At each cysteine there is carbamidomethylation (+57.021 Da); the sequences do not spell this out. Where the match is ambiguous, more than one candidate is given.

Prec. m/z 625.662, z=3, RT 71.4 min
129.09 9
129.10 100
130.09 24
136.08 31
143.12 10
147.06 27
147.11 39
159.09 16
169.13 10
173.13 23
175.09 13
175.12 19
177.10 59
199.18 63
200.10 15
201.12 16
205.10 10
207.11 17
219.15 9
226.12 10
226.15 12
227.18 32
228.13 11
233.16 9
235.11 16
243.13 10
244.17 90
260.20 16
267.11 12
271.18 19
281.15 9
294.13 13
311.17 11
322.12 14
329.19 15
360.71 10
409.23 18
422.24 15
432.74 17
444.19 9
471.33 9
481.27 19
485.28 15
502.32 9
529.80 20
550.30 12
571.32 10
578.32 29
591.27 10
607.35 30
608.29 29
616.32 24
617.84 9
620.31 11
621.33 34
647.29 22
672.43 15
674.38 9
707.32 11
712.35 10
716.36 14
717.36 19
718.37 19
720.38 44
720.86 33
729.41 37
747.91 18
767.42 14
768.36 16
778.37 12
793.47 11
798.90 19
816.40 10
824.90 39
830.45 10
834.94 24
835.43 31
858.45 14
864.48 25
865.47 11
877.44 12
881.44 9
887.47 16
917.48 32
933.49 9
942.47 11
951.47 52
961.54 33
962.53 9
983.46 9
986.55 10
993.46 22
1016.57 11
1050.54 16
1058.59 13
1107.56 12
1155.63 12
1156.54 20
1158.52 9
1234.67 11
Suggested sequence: LIILEHYSQASEW(ox)AAK (0.70); or other (0.30)
Precursor neutral mass: 1873.964 Da
Matched peaks: [(129.10, "y1-H2O"), (130.09, "y1-NH3"), (136.08, "imm(Y)"), (147.11, "y1"), (159.09, "imm(W)"), (199.18, "a2"), (201.12, "y2-NH3"), (227.18, "b2"), (271.18, "y3-H2O"), (485.28, "b8^2"), (620.31, "y5"), (647.29, "y11^2"), (707.32, "y6"), (768.36, "y13^2"), (778.37, "y7"), (816.40, "y14-NH3^2"), (824.90, "y14^2"), (881.44, "y15^2"), (993.46, "y9"), (1156.54, "y10")]

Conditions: Sample organism: Homo sapiens. The sample was digested using trypsin. Mass spectrometer Q Exactive HF, fragmentation HCD.